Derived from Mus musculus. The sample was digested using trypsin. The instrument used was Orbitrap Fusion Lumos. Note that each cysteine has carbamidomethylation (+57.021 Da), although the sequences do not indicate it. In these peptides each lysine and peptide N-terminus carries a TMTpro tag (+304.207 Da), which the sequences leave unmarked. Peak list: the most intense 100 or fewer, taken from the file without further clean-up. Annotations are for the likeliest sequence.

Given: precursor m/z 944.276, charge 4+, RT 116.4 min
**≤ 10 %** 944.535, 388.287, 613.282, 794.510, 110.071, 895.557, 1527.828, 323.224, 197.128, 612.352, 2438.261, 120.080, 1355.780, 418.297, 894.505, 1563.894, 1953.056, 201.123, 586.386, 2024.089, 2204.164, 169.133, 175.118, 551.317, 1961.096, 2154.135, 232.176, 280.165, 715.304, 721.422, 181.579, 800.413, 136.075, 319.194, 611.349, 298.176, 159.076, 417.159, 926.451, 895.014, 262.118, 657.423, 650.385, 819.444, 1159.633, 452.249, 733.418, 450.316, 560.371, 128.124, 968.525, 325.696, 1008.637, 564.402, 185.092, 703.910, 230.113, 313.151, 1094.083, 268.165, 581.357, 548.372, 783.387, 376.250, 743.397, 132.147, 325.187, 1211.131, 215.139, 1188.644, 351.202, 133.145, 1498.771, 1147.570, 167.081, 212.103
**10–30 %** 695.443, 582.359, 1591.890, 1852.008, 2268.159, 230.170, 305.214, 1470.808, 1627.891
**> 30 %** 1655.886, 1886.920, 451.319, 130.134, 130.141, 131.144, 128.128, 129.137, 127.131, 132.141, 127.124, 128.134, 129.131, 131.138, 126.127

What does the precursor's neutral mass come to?
With 1.00728 as the proton mass, (m/z − 1.00728) × 4 = 3773.075 Da.

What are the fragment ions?
451.319,y1 +K
582.359,y2 +M
695.443,y3 +L
794.510,y4 +V
895.557,y5 +T
1008.637,y6 +L
452.249,b1 +M[Oxidation]
551.317,b2 +V
650.385,b3 +V
721.422,b4 +A
1355.780,b7 +SDK
1470.808,b8 +D
1527.828,b9 +G
1655.886,b10 +Q
1852.008,b12 +PV
1953.056,b13 +T
2024.089,b14 +A
2268.159,b16 +ED
2438.261,b18 +LG
586.386,b3-CH4SO
657.423,b4-CH4SO
1591.890,b10-CH4SO
819.444,b10-H2O^2+
968.525,b13-NH3^2+
2204.164,b16-CH4SO
1211.131,b18-NH3^2+
1627.891,a10
159.076,int(AS)
169.133,int(PV-CO)
197.128,int(PV)
201.123,int(VT)
212.103,int(TGA-H2O)
215.139,int(LT)
230.113,int(TGA)
280.165,int(PVT-H2O)
298.176,int(PVT)
325.187,int(QPV)
417.159,int(TAED)
613.282,int(PVTAED)
733.418,int(KDGQ)
305.214,intact tag
126.127,reporter
127.124,reporter
127.131,reporter
128.124,reporter
128.128,reporter
128.134,reporter
129.131,reporter
129.137,reporter
130.134,reporter
130.141,reporter
131.138,reporter
131.144,reporter
132.141,reporter
132.147,reporter
133.145,reporter

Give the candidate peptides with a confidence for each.
M[Oxidation]VVASDKDGQPVTAEDLGVTGALTVLMK, probability 99%

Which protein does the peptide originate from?
Monofunctional C1-tetrahydrofolate synthase, mitochondrial (Mthfd1l, Q3V3R1), residues 631 to 658.

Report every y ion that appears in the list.
y1, y2, y3, y4, y5 and y6.